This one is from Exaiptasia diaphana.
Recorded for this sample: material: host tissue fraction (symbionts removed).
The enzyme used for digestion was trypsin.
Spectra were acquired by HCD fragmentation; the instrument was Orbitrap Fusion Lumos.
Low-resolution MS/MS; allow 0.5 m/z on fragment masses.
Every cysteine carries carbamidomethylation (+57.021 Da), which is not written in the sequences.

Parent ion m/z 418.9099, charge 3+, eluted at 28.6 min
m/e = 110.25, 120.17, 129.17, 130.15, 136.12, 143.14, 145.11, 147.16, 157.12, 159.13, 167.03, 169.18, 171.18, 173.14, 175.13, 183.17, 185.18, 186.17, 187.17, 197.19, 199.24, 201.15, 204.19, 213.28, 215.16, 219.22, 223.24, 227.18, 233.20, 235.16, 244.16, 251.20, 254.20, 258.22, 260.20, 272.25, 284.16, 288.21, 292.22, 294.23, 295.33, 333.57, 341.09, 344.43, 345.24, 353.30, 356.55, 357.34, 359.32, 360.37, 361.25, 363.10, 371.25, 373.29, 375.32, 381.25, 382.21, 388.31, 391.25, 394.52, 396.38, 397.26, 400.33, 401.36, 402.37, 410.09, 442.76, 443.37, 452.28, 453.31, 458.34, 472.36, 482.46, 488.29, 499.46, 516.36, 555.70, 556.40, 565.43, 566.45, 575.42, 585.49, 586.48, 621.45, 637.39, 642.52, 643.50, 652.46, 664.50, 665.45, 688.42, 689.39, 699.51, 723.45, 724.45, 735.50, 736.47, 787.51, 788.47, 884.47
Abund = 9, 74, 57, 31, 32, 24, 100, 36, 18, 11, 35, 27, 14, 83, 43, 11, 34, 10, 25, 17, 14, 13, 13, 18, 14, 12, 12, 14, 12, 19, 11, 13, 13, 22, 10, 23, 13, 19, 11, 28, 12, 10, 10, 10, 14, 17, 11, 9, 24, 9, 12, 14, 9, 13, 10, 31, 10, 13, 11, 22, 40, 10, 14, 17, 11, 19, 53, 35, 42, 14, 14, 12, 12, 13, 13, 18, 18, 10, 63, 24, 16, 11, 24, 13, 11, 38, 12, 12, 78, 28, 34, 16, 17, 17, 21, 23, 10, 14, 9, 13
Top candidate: SGLLPVGDKGVGR (99%)
PTMs: none; Monoisotopic mass: 1253.7092 Da; Error: -1.0 ppm; Explained intensity: 17%; Bond coverage: 8 of 12; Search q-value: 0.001; Protein: JmjC domain-containing protein (A0A913XIE6); Position in protein: 102-114; Measured neutral mass: 1253.708 Da
Fragment annotation:
b2+ 145.11
y1+ 175.13
b3+ 258.22
b4-H2O+ 353.30
y4+ 388.31
y8++ 394.52
y9++ 442.76
y5+ 516.36
y7+ 688.42
y7+ 13C 689.39
y8+ 787.51
y9+ 884.47